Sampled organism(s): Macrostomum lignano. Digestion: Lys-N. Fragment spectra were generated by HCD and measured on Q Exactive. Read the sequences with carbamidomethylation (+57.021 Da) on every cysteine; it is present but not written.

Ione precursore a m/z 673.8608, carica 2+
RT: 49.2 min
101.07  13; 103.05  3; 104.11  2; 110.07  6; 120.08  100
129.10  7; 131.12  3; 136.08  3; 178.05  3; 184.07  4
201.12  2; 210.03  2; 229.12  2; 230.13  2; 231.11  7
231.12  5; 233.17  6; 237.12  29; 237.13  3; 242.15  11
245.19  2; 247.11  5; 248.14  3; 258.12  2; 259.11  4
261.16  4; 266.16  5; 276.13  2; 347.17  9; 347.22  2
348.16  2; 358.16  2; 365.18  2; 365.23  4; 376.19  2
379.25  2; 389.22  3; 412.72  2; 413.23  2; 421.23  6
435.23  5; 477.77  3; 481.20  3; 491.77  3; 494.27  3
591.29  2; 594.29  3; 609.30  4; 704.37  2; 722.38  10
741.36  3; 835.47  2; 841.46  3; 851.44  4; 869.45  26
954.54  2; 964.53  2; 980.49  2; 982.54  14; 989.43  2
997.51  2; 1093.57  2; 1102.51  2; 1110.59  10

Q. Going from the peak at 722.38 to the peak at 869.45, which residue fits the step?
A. That is a gap of 147.07, so it matches phenylalanine (F) (residue mass 147.07).

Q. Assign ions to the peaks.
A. 237.12 y2 +FA; 365.18 y3 +Q; 266.16 b2 +KH; 365.23 b3 +V; 494.27 b4 +E; 609.30 b5 +D; 722.38 b6 +L; 869.45 b7 +F; 435.23 b7++; 982.54 b8 +L; 491.77 b8++; 1110.59 b9 +Q; 347.17 y3-H2O; 348.16 y3-NH3; 347.22 b3-H2O; 591.29 b5-H2O; 704.37 b6-H2O; 851.44 b7-H2O; 964.53 b8-H2O; 1093.57 b9-NH3; 841.46 a7; 954.54 a8; 201.12 VE-CO internal; 229.12 VE internal; 233.17 LF-CO internal; 237.13 HV internal; 242.15 LQ internal; 248.14 QF-CO internal; 261.16 LF internal; 276.13 QF internal; 358.16 EDL internal; 376.19 DLF internal; 389.22 FLQ internal; 481.20 HVED internal; 101.07 immonium Q; 110.07 immonium H; 120.08 immonium F

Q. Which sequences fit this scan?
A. KHVEDLFLQFA (prob. 0.99)

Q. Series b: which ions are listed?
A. b2, b3, b4, b5, b6, b7, b8 and b9.